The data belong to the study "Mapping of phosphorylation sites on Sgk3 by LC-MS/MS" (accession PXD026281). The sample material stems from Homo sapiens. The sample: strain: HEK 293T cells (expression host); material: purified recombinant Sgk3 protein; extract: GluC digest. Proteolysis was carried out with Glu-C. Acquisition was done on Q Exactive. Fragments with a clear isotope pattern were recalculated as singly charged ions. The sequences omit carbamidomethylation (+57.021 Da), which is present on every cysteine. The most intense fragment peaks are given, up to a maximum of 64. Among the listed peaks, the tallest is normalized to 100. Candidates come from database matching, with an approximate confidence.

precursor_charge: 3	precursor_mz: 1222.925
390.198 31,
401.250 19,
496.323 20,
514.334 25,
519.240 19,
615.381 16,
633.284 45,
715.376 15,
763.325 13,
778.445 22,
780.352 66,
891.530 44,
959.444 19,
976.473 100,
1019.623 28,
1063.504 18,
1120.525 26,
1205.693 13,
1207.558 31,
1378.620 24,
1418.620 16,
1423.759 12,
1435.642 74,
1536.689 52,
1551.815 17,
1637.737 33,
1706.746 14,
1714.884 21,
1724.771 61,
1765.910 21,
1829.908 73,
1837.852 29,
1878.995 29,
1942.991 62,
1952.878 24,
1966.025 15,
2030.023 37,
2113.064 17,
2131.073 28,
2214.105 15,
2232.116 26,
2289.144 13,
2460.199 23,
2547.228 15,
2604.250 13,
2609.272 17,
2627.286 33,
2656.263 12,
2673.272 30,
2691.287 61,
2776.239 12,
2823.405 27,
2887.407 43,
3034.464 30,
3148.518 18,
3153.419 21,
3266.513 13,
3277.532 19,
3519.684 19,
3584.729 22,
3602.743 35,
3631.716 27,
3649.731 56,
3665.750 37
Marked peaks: 390.198 is y3 | 519.240 is y4 | 633.284 is y5 | 780.352 is y6 | 976.473 is y8 | 1063.504 is y9 | 1120.525 is y10 | 1207.558 is y11 | 1378.620 is y13 | 1435.642 is y14 | 1536.689 is y15 | 1637.737 is y16 | 1724.771 is y17 | 1837.852 is y18 | 1952.878 is y19 | 2776.239 is y26 | 3153.419 is y29 | 3266.513 is y30 | 401.250 is b4 | 514.334 is b5 | 615.381 is b6 | 778.445 is b7 | 891.530 is b8 | 1019.623 is b9 | 1205.693 is b11 | 1423.759 is b13 | 1551.815 is b14 | 1714.884 is b15 | 1829.908 is b16 | 1942.991 is b17 | 2030.023 is b18 | 2131.073 is b19 | 2232.116 is b20 | 2289.144 is b21 | 2460.199 is b23 | 2547.228 is b24 | 2604.250 is b25 | 2691.287 is b26 | 2887.407 is b28 | 3034.464 is b29 | 3148.518 is b30 | 3519.684 is b33 | 763.325 is y6-NH3 | 959.444 is y8-NH3 | 1418.620 is y14-NH3 | 1706.746 is y17-H2O | 496.323 is b5-H2O | 1765.910 is b16-CH4SO | 1878.995 is b17-CH4SO | 1966.025 is b18-CH4SO | 2113.064 is b19-H2O | 2214.105 is b20-H2O | 2627.286 is b26-CH4SO | 2673.272 is b26-H2O | 2823.405 is b28-CH4SO | 715.376 is internal PVFNEK
Likeliest peptide: SKGKITYLKGEAM(ox)QYDLSTTGGNSGSPVFNEKNE (99%)
PTMs: oxidation on M13
Elemental formula: C157H248N42O57S
Explained intensity: 88%
Backbone bonds with an ion: 25 of 33
Protein: Glutamyl endopeptidase (sspA, P0C1U8)
Organism: Staphylococcus aureus
Observed mass: 3665.753 Da
Residues the ladder does not order: S1-K4, G10-E11, A12-M13, G22-N23, P27-V28, K32-N33